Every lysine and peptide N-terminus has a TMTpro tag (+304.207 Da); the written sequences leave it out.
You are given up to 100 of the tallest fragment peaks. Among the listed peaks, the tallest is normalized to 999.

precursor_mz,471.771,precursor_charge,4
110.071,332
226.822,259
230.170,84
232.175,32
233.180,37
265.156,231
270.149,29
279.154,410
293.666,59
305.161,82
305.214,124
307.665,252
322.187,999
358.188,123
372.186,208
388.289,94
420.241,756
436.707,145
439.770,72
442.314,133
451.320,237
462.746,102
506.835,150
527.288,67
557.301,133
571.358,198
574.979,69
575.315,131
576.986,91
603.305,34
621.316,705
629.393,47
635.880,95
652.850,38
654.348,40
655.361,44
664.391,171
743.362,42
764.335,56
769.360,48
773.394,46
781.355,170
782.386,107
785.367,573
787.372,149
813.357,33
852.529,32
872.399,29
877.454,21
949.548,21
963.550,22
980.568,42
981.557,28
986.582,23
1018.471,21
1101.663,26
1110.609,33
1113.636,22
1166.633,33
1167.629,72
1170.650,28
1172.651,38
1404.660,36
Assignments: 110.071 H immonium; 270.149 b2-H2O 2+; 279.154 b2 2+; 305.214 tag ion; 307.665 b3 2+; 372.186 b4 2+; 420.241 b1; 436.707 b5 2+; 442.314 y2 2+; 451.320 y1; 506.835 y3 2+; 557.301 b2; 571.358 y4 2+; 635.880 y5 2+; 664.391 y6 2+; 743.362 b4; 872.399 b5
Likeliest peptide: DHGEEEKK
Probability correct: 99%
Share of listed intensity explained: 40%
Bonds covered: 7 of 7
Source protein: DUF3108 domain-containing protein (Bd1501, Q6MMX2)
Protein's organism: Bdellovibrio bacteriovorus
Measured neutral mass: 1883.055 Da

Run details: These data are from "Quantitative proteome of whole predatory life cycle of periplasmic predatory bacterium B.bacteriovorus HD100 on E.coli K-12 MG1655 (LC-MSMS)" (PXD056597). Sampled organism(s): Bdellovibrio bacteriovorus HD100. Sample conditions: strain: HD100 and K-12 MG1655; material: cell pellet; genotype: wild type; medium: Ca/HEPES buffer. Digestion of the proteins employed trypsin. Which instrument? Orbitrap Fusion Lumos.